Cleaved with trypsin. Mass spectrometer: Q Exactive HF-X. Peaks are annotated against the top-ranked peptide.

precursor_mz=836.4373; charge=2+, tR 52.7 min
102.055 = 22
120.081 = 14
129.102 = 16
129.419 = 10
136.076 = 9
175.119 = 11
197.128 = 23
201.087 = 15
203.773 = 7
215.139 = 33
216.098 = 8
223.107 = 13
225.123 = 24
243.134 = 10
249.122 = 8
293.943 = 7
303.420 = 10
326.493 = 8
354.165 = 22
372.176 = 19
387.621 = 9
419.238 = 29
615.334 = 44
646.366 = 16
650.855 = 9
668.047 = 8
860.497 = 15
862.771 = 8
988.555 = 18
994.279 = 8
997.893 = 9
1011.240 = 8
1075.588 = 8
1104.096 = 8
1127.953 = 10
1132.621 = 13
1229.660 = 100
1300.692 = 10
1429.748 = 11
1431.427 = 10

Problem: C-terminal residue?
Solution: R, that is, arginine.

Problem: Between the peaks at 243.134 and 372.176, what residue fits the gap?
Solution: Observed 129.042, residue mass 129.043, matched to glutamate (E).

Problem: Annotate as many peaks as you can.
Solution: y_12 1229.660; y_12^2+ 615.334; a_2 215.139; y_3 419.238; b_2-H2O 225.123; internal VP 197.128; a_1 102.055; b_3-H2O 354.165; b_3 372.176; y_9 988.555; y_5 646.366; y_7 860.497; internal EA 201.087; imm. F 120.081; y_11 1132.621; y_1 175.119; y_14 1429.748; b_2 243.134; y_13 1300.692; y_13^2+ 650.855; y_10 1075.588; internal SGA 216.098

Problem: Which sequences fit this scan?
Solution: EIEAPGSGATLQVPFR
Conf.: 99%

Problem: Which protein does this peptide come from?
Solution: Phosphomethylpyrimidine synthase (thiC, P9WG79, Mycobacterium tuberculosis), residues 23 to 38.

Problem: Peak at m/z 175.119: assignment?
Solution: The peak at m/z 175.119 is the ion y_1, which here means the last residue (R), charge 1+.